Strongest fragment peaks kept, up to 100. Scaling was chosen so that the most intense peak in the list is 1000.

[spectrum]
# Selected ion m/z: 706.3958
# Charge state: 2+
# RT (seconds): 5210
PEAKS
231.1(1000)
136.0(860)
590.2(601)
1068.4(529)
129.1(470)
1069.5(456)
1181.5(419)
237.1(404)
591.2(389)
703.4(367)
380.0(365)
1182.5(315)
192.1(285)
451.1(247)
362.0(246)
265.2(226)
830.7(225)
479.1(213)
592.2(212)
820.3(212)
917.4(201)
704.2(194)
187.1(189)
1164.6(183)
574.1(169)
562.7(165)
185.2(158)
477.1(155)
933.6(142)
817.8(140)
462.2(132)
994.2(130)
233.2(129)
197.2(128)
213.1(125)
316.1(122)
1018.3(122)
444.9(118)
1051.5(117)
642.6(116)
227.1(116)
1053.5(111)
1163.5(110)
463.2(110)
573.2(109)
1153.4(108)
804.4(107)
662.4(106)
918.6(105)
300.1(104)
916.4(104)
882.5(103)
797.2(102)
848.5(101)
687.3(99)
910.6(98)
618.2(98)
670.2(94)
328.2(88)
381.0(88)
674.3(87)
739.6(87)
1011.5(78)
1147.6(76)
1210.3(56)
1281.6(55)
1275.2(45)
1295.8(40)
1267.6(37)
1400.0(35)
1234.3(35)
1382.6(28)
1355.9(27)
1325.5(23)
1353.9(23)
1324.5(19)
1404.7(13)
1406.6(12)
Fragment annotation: y2 = 231.1 | y8 = 933.6 | y10 = 1147.6 | b2 = 265.2 | b3 = 380.0 | b4 = 479.1 | b5 = 592.2 | b7 = 848.5 | b8 = 1011.5 | b9 = 1068.4 | b10 = 1181.5 | y2-H2O = 213.1 | y6-H2O = 674.3 | y8-NH3 = 916.4 | b3-H2O = 362.0 | b9-NH3 = 1051.5 | b10-H2O = 1163.5 | b10-NH3 = 1164.6 | a2 = 237.1 | a4 = 451.1 | b5-H2O or y10++ = 574.1 | b3 isotope = 381.0 | b9 isotope = 1069.5 | b10 isotope = 1182.5
Candidate sequences:
- YTDVLKQYGILV (0.99)
Modified residues: none | Molecular formula: C67H106N14O19 | Calculated monoisotopic mass: 1410.7759 Da | Precursor mass error: +0.8 ppm | Bond coverage: 8 of 11 | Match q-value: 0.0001 | Precursor neutral mass: 1410.777 Da | Stretches of unproven order: Y1-T2, K6-Q7, L11-V12

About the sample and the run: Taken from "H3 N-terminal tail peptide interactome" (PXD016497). The sample is from Xenopus laevis. Protease for the digest: trypsin. Fragmentation: HCD; instrument: Orbitrap Fusion. Low-resolution MS/MS; allow 0.5 m/z on fragment masses.